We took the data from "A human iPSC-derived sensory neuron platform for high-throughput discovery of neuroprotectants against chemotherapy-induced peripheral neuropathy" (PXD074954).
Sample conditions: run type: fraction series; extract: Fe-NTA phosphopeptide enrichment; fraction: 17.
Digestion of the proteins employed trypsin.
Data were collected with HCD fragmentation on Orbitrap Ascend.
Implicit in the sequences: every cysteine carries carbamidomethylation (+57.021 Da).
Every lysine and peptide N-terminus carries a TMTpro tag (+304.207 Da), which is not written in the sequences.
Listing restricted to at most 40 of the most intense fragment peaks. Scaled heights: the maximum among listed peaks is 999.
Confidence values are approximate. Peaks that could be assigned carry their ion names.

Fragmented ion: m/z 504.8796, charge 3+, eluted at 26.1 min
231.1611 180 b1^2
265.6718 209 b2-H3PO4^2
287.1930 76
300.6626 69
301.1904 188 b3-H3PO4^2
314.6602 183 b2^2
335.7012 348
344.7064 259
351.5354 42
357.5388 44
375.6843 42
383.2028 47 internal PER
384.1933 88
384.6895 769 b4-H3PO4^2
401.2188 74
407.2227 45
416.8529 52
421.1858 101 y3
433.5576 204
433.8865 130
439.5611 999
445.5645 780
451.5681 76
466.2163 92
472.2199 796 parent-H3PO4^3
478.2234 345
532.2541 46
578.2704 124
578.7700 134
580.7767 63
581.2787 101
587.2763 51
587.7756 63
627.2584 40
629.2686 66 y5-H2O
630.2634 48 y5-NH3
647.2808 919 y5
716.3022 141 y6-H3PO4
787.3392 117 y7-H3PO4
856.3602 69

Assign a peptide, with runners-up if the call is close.
RS(ph)AS(ph)PERMD (99%)

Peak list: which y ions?
y3 and y5.